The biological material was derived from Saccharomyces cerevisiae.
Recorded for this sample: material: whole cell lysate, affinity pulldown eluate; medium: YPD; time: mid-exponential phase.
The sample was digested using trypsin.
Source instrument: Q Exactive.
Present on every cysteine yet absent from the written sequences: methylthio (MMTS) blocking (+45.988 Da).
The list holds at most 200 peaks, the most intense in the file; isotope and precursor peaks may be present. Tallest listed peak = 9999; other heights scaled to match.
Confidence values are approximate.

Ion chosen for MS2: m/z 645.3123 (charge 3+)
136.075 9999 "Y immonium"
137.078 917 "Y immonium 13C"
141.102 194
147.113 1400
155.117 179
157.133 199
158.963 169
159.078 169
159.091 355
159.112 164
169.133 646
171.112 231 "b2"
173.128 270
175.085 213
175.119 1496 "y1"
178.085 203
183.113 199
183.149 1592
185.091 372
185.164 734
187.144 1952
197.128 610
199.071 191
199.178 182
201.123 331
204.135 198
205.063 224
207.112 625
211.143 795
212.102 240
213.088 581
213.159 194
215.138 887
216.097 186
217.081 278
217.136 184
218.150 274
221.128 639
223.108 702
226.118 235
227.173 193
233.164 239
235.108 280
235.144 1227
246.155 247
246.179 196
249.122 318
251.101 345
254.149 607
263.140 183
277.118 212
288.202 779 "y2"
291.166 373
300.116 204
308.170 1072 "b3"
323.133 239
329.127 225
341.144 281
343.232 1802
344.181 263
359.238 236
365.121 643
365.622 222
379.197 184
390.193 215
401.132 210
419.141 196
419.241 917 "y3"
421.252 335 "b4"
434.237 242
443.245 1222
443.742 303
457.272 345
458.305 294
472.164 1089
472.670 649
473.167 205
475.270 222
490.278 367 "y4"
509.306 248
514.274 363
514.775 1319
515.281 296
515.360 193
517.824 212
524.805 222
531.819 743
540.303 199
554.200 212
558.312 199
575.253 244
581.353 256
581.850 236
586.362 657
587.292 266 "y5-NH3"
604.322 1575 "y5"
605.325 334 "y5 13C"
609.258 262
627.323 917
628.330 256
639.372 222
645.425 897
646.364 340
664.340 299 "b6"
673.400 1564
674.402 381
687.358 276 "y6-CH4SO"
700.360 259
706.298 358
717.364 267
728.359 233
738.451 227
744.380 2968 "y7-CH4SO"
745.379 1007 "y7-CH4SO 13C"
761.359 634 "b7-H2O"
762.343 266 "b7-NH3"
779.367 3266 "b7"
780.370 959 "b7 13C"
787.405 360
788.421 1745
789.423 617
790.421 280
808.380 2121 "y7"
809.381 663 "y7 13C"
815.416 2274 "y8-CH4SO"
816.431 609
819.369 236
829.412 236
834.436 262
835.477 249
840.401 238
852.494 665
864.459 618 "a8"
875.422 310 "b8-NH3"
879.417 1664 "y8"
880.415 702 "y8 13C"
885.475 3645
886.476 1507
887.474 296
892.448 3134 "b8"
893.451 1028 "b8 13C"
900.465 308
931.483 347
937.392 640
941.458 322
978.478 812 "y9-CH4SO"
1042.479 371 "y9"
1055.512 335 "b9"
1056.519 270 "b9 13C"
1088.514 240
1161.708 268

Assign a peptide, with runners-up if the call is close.
#1 GLHLNEDIYAGM[Oxidation]NAMLR - high, 99%
Probable co-eluting peptide: KEAKPALNPIVTDSDLPDSQVLAR [z=4] - 246.155 -> y2, 359.238 -> y3, 457.272 -> b4, 458.305 -> y4, 586.362 -> y5, 673.400 -> y6, 738.451 -> b7, 788.421 -> y7, 852.494 -> b8, 885.475 -> y8